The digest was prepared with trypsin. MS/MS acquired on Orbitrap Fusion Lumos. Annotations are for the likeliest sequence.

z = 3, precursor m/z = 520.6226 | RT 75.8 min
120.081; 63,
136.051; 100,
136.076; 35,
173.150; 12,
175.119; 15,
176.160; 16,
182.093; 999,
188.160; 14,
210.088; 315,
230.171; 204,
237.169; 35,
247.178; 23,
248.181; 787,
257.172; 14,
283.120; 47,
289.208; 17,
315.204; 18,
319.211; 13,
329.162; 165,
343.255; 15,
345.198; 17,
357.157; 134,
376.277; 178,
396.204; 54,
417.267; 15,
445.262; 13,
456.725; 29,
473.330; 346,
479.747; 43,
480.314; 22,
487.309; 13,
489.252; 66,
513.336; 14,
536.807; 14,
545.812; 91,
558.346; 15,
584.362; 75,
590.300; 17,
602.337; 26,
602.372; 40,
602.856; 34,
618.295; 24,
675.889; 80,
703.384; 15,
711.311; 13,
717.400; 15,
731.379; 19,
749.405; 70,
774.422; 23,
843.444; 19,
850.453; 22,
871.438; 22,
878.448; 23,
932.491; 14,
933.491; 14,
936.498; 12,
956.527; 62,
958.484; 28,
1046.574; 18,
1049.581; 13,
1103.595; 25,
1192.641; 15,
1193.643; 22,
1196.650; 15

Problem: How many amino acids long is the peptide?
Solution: A total of 10 residues.

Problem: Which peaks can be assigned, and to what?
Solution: 230.171 = cleaved tag, 237.169 = y2^2+, 289.208 = a1, 376.277 = y1, 473.330 = y2, 479.747 = b7^2+, 584.362 = y3-H2O, 602.337 = b3, 602.372 = y3, 843.444 = y6-H2O, 871.438 = b6, 958.484 = b7

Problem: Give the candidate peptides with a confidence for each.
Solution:
  [TMT6plex]-SREPDGSEPK[TMT6plex] [confident, 99%]

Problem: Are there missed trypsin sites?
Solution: The enzyme failed to cut after R2, giving a count of 1.